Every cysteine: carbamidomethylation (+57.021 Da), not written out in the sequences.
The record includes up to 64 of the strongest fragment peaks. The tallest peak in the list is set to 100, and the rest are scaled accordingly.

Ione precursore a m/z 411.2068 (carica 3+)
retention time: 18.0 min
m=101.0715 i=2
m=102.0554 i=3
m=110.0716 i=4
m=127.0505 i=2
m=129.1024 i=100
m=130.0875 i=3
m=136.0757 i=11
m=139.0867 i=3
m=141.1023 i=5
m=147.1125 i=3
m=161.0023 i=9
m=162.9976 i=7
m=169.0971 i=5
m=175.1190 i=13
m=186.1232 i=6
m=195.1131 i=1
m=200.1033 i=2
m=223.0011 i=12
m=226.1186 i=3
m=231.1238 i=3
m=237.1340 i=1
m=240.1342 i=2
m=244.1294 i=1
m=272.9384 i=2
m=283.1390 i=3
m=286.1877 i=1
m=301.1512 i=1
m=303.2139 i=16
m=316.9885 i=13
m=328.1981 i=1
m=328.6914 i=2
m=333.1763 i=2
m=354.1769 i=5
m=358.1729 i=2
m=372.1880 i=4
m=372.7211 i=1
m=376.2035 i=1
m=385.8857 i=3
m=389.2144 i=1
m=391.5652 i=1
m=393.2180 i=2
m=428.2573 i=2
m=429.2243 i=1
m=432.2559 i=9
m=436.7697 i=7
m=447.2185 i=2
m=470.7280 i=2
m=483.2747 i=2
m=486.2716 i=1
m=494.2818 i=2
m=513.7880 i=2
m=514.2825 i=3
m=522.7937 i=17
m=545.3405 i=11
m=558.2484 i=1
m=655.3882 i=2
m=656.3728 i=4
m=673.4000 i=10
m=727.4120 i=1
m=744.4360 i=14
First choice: YKHVEQNGEK
Chance of being right: 90%
Modified residues: none
Molecular formula: C53H82N16O18
Precursor mass error: -0.6 ppm
Backbone bonds with an ion: 5 of 9
Protein: Sorting nexin-27 (SNX27, Q96L92)
Location: 170-179
Species: Homo sapiens
Precursor neutral mass: 1230.599 Da
Marked peaks:
m=101.0715 i=2 [imm(Q)]
m=102.0554 i=3 [imm(E)]
m=110.0716 i=4 [imm(H)]
m=127.0505 i=2 [?]
m=129.1024 i=100 [y1-H2O]
m=130.0875 i=3 [y1-NH3]
m=136.0757 i=11 [imm(Y)]
m=139.0867 i=3 [?]
m=141.1023 i=5 [?]
m=147.1125 i=3 [y1]
m=161.0023 i=9 [?]
m=162.9976 i=7 [?]
m=169.0971 i=5 [?]
m=175.1190 i=13 [?]
m=186.1232 i=6 [?]
m=195.1131 i=1 [?]
m=200.1033 i=2 [?]
m=223.0011 i=12 [?]
m=226.1186 i=3 [?]
m=231.1238 i=3 [?]
m=237.1340 i=1 [?]
m=240.1342 i=2 [?]
m=244.1294 i=1 [?]
m=272.9384 i=2 [?]
m=283.1390 i=3 [?]
m=286.1877 i=1 [?]
m=301.1512 i=1 [?]
m=303.2139 i=16 [?]
m=316.9885 i=13 [?]
m=328.1981 i=1 [?]
m=328.6914 i=2 [?]
m=333.1763 i=2 [y3]
m=354.1769 i=5 [?]
m=358.1729 i=2 [?]
m=372.1880 i=4 [?]
m=372.7211 i=1 [?]
m=376.2035 i=1 [?]
m=385.8857 i=3 [?]
m=389.2144 i=1 [?]
m=391.5652 i=1 [?]
m=393.2180 i=2 [?]
m=428.2573 i=2 [?]
m=429.2243 i=1 [b3]
m=432.2559 i=9 [?]
m=436.7697 i=7 [?]
m=447.2185 i=2 [y4]
m=470.7280 i=2 [y8(2+)]
m=483.2747 i=2 [?]
m=486.2716 i=1 [?]
m=494.2818 i=2 [?]
m=513.7880 i=2 [?]
m=514.2825 i=3 [?]
m=522.7937 i=17 [?]
m=545.3405 i=11 [?]
m=558.2484 i=1 [y5-NH3]
m=655.3882 i=2 [?]
m=656.3728 i=4 [?]
m=673.4000 i=10 [?]
m=727.4120 i=1 [?]
m=744.4360 i=14 [?]

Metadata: Material from Homo sapiens was analysed. Conditions of this sample: run type: fraction series; material: kidney cortex biopsy, pooled; fraction: gel slice 12. The digestion used trypsin. Acquisition was done on Q Exactive HF.